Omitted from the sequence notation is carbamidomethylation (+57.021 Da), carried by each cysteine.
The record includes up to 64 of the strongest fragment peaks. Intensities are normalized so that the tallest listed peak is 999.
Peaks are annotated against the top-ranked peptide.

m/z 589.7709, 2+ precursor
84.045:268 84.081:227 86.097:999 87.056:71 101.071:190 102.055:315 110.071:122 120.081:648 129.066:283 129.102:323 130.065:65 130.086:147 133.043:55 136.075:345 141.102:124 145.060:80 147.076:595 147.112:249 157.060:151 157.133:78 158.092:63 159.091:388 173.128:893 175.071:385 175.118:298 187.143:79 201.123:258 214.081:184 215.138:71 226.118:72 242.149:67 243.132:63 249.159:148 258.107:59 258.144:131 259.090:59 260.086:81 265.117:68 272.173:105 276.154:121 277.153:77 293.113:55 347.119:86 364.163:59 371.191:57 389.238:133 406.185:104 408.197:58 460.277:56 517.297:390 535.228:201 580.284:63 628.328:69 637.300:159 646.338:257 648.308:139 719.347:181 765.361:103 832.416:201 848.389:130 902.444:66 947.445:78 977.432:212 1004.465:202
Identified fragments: 147.112 (y1 +K), 276.154 (y2 +E), 389.238 (y3 +L), 460.277 (y4 +A), 517.297 (y5 +G), 646.338 (y6 +E), 832.416 (y7 +W), 947.445 (y8 +D), 1004.465 (y9 +G), 175.071 (b2 +SS), 347.119 (b4 +GD), 129.102 (y1-H2O), 130.086 (y1-NH3), 258.144 (y2-H2O), 628.328 (y6-H2O), 408.197 (y7-NH3²⁺), 157.060 (b2-H2O), 214.081 (b3-H2O), 147.076 (a2), 101.071 (internal-GA-CO), 129.066 (internal-GA), 145.060 (internal-SG), 215.138 (internal-LE-CO), 242.149 (internal-GAL), 243.132 (internal-LE), 258.107 (internal-EGA), 260.086 (internal-SGD), 371.191 (internal-EGAL), 84.045 (E-H2O immonium), 84.081 (K-NH3 immonium), 86.097 (L/I immonium), 102.055 (E immonium), 159.091 (W immonium)
Candidates, best first:
- SSGDWEGALEK (very strong)
Mods: none
Calculated monoisotopic mass: 1177.5251 Da
Share of listed intensity explained: 58%
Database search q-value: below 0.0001
Source protein: Uncharacterized protein (PTTT1_LOCUS416, A0A8J9SWS6)
Protein positions: 39-49
Taxon: Phaeodactylum tricornutum
Order not shown by the fragments: none

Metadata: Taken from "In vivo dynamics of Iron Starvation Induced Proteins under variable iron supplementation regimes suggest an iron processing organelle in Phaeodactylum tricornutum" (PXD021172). Sample: Phaeodactylum tricornutum. The sample: material: cells. The peptides result from digestion with trypsin. Acquired on Q Exactive Plus.